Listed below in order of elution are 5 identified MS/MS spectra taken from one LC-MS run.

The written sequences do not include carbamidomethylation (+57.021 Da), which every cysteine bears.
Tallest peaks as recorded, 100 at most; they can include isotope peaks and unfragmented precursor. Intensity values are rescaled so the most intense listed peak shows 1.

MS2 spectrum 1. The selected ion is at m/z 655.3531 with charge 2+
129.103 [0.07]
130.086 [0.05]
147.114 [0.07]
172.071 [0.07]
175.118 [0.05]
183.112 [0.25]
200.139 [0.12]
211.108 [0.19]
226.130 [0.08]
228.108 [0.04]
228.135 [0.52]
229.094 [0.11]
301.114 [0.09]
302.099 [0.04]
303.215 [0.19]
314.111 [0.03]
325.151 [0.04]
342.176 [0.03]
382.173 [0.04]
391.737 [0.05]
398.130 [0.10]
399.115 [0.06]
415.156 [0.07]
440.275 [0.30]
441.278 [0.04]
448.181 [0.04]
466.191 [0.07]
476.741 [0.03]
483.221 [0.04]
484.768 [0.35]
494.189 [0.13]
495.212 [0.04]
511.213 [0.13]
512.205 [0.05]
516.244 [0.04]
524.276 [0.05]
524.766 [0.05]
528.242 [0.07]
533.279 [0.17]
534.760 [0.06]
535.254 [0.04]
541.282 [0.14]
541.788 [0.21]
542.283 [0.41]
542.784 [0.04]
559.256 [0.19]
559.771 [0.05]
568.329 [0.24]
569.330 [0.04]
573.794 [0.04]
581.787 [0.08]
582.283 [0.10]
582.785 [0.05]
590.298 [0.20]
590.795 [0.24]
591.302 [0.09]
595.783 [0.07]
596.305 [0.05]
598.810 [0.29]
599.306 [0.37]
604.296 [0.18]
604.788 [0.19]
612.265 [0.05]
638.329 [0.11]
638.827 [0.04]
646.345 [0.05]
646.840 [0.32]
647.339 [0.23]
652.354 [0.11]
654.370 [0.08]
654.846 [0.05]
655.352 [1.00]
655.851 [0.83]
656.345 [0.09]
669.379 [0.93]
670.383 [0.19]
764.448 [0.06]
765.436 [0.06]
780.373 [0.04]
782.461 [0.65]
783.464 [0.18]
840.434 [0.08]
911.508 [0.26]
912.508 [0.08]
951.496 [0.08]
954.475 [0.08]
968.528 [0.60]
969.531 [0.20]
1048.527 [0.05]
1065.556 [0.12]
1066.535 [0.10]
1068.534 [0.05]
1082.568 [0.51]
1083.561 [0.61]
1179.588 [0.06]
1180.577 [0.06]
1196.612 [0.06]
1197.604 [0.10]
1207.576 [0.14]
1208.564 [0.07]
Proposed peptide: LNNGEITQHRK (firm)
Precursor mass error: +1.4 ppm; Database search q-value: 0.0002; Organism: Homo sapiens; Order taken from the database: none
Explained peaks: y1-H2O at 129.103, y1-NH3 at 130.086, y1 at 147.114, internal NG at 172.071, a2 at 200.139, b2-NH3 at 211.108, b2 at 228.135, internal NN at 229.094, internal NGE at 301.114, y2 at 303.215, b3-NH3 at 325.151, b3 at 342.176, b4-NH3 at 382.173, y6++ at 391.737, internal NNGE at 415.156, y3 at 440.275, y3 isotope at 441.278, y8++ at 484.768, b5-NH3 at 511.213, b5 at 528.242, y9-NH3++ at 533.279, y9++ at 541.788, y4 at 568.329, y4 isotope at 569.330, b10-NH3++ at 573.794, y10-NH3++ at 590.298, y10-NH3++ isotope at 590.795, y10-NH3++ 2nd isotope at 591.302, y10++ at 598.810, y10++ isotope at 599.306, precursor-H2O++ at 646.345, precursor-NH3++ at 646.840, precursor-NH3++ isotope at 647.339, y5-NH3 at 652.354, precursor++ at 655.352, precursor++ isotope at 655.851, y5 at 669.379, y5 isotope at 670.383, y6-H2O at 764.448, y6-NH3 at 765.436, y6 at 782.461, y6 isotope at 783.464, y7 at 911.508, y7 isotope at 912.508, y8-NH3 at 951.496, y8 at 968.528, y8 isotope at 969.531, y9-NH3 at 1065.556, y9 at 1082.568, y10-NH3 at 1179.588, y10 at 1196.612

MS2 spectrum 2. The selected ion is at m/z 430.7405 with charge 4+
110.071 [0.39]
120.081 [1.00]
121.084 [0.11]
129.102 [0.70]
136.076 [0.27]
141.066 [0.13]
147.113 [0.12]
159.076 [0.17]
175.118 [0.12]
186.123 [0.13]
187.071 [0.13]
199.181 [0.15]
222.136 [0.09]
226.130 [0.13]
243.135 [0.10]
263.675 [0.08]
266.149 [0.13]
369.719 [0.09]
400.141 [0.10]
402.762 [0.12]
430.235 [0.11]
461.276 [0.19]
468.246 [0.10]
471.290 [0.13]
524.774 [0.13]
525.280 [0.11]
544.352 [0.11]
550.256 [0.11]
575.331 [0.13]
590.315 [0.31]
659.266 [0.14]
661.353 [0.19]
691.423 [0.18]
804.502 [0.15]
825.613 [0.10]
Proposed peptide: KLENMYHLFQLKR (good)
Precursor mass error: +2.2 ppm; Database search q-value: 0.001; Organism: Homo sapiens; Order taken from the database: K1-N4, M5-Y6, Q10-K12
Explained peaks: imm H at 110.071, imm F at 120.081, imm F isotope at 121.084, imm Y at 136.076, y1 at 175.118, b4++ at 243.135, y6++ at 402.762, b4-NH3 at 468.246, y7++ at 471.290, y4 at 544.352, y5 at 691.423, y6 at 804.502

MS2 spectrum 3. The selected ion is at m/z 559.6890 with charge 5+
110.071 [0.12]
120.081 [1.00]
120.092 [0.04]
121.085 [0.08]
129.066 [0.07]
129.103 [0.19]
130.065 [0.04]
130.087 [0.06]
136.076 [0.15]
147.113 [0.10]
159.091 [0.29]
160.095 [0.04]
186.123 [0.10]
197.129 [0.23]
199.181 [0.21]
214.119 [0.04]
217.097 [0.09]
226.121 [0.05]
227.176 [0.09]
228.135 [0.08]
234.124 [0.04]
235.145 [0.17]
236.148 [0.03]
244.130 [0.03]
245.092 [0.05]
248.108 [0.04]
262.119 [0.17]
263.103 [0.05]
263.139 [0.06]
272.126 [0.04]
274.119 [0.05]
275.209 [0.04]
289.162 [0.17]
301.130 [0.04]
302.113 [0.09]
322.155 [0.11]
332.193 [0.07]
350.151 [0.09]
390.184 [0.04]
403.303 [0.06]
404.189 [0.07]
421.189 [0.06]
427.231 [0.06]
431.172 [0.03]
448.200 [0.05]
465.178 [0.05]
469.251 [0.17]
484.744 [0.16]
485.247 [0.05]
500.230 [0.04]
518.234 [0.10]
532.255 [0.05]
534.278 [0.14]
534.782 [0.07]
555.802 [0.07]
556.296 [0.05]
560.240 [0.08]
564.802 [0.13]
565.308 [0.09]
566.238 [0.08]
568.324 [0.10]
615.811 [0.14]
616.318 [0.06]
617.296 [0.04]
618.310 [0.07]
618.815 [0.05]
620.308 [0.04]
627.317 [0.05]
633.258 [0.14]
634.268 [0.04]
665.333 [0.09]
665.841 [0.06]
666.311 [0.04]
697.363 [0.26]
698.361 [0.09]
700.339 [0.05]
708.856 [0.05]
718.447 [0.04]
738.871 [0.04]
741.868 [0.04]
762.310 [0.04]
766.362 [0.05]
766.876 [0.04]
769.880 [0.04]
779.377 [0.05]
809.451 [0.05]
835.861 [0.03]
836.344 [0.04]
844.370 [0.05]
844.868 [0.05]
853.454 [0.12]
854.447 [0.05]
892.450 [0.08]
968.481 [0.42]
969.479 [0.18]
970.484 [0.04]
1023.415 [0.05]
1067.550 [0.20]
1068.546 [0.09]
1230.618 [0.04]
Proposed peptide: LIQFHFHWGSLDGQGSEHTVDKKK (firm)
Precursor mass error: +3.5 ppm; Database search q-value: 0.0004; Organism: Homo sapiens; Order taken from the database: Q3-S10, L11-G13, G15-H18, T19-D21
Explained peaks: imm H at 110.071, imm F at 120.081, imm F isotope at 121.085, y1-H2O at 129.103, y1-NH3 at 130.087, y1 at 147.113, imm W at 159.091, imm W isotope at 160.095, a2 at 199.181, b2 at 227.176, y2 at 275.209, y3 at 403.303, y10-H2O++ at 555.802, y10-NH3++ at 556.296, y10++ at 564.802, y10++ isotope at 565.308, b10-H2O++ at 618.310, b10-H2O++ isotope at 618.815, y11-NH3++ at 620.308, b10++ at 627.317, y6 at 718.447, b13++ at 769.880
Apparently also in the isolation window: FNWYVDGVEVHNAK, 3+, precursor 559.94. Ions: b2 at 262.119, y3 at 332.193, b3 at 448.200, y4 at 469.251, y5 at 568.324, y6 at 697.363, y8 at 853.454, y9 at 968.481, y10 at 1067.550, y11 at 1230.618

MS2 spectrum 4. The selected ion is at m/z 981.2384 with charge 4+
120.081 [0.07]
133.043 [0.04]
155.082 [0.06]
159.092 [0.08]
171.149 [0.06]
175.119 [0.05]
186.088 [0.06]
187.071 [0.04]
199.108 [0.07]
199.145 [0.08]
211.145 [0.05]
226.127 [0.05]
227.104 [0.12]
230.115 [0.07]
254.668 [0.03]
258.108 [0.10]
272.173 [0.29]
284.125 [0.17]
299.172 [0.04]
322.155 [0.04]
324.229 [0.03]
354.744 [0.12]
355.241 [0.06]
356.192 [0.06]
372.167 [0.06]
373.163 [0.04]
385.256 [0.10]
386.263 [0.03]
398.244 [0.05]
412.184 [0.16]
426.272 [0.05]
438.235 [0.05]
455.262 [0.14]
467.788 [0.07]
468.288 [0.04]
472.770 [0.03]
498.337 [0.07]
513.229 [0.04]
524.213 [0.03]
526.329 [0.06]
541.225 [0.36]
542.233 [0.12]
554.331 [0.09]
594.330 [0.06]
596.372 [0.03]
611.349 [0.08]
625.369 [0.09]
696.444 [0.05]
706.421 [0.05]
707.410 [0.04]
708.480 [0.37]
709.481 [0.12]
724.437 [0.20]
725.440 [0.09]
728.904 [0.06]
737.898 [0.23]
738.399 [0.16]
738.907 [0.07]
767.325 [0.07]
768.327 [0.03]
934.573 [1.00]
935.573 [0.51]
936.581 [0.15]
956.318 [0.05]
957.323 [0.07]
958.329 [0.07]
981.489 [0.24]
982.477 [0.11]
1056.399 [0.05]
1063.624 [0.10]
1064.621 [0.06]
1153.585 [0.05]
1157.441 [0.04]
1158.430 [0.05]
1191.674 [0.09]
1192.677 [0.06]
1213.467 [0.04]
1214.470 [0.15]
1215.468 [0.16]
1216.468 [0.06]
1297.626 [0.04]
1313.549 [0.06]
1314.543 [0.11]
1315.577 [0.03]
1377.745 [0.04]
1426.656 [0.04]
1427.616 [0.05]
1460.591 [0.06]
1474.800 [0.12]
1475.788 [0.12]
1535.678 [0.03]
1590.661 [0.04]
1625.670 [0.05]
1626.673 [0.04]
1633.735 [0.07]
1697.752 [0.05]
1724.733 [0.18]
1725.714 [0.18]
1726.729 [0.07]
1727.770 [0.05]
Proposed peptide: VVAQGVGIPEDSIFTM[+15.9949]ADRGECVPGEQEPEPILIPR (good)
Precursor mass error: -1.1 ppm; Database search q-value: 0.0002; Organism: Homo sapiens; Order taken from the database: A3-Q4, P9-V23, G25-E26, P29-E30, P31-I32
Explained peaks: imm F at 120.081, imm C(cam) at 133.043, internal PG at 155.082, a2 at 171.149, y1 at 175.119, internal QG at 186.088, internal AD at 187.071, internal PE-CO at 199.108, b2 at 199.145, internal IP at 211.145, internal PE at 227.104, internal EQ-CO at 230.115, internal EQ at 258.108, y2 at 272.173, internal PGE at 284.125, internal VAQ at 299.172, internal PIL at 324.229, y6++ at 354.744, internal VAQG at 356.192, y3 at 385.256, y3 isotope at 386.263, b4 at 398.244, internal PGEQ at 412.184, b5-NH3 at 438.235, b5 at 455.262, y8++ at 467.788, y8++ isotope at 468.288, y4 at 498.337, internal PGEQE at 541.225, internal PGEQE isotope at 542.233, b6 at 554.331, b7-NH3 at 594.330, b7 at 611.349, a8 at 696.444, b8-H2O at 706.421, b8-NH3 at 707.410, y6 at 708.480, y6 isotope at 709.481, b8 at 724.437, b8 isotope at 725.440, y13-H2O++ at 728.904, y13++ at 737.898, y13++ isotope at 738.399, y13++ 2nd isotope at 738.907, y8 at 934.573, y8 isotope at 935.573, y8 2nd isotope at 936.581, y9 at 1063.624, y9 isotope at 1064.621, y10 at 1191.674, y10 isotope at 1192.677, y12 at 1377.745, y13 at 1474.800

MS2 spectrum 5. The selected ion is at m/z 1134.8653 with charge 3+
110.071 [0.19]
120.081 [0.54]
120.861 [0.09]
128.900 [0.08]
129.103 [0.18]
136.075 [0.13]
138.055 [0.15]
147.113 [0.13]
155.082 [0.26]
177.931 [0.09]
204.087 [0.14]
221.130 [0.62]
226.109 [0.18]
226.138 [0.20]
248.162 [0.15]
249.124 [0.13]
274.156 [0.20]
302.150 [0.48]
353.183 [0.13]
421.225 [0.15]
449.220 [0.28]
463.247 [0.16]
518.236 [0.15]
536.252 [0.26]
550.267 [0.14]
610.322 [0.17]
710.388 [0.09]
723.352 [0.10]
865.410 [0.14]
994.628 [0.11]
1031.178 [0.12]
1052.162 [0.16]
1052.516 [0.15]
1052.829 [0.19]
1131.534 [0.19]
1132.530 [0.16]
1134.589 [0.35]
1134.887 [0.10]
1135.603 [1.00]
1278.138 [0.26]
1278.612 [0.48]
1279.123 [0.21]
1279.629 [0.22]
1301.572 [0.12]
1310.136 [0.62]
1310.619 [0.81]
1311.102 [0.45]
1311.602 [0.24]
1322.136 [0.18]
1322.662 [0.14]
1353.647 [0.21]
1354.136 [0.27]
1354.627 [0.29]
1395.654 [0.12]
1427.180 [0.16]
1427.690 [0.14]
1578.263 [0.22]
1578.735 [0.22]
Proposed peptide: TFPGFFSPM[+15.9949]LGEFVSETESRGSESGIFTNTK (good)
Precursor mass error: -0.6 ppm; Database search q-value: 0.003; Organism: Homo sapiens; Order taken from the database: T1-F2, P3-F5, P8-L10, G11-I26, T28-N29
Explained peaks: imm F at 120.081, y1-H2O at 129.103, y1 at 147.113, a2 at 221.130, y2 at 248.162, b2 at 249.124, internal FPG at 302.150, internal FPGF at 449.220, y4 at 463.247, internal PGFFS at 536.252, b5 at 550.267, y5 at 610.322, y29+++ at 1052.162, y21++ at 1131.534, y24++ at 1310.136, y25++ at 1353.647, y25++ isotope at 1354.136, y25++ 2nd isotope at 1354.627, y26++ at 1427.180, y26++ isotope at 1427.690

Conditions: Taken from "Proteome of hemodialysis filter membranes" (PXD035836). This sample is of Homo sapiens origin. Proteolysis was carried out with trypsin. Acquired with HCD fragmentation.